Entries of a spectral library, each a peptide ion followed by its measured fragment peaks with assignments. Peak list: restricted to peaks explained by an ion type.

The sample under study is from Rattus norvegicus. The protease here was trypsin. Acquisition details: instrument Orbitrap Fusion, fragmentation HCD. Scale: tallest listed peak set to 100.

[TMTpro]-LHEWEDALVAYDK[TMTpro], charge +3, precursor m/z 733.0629
136.076	6	Y immonium
159.092	17	W immonium
278.182	14	b2++
298.119	4	internal EW-H2O
305.214	9	whole tag
316.129	3	internal EW
342.704	31	b3++
390.304	3	a1
418.298	18	b1
431.156	4	internal WED
435.743	18	b4++
451.320	27	y1
500.265	22	b5++
527.362	3	a2
548.773	9	b6-H2O++
555.357	16	b2
557.778	100	b6++
566.347	19	y2
584.291	4	b7-H2O++
593.296	57	b7++
649.838	4	b8++
656.405	3	a3
684.400	25	b3
729.410	17	y3
800.447	19	y4
870.476	2	b4
899.515	7	y5
1114.547	3	b6
Confidence: 99%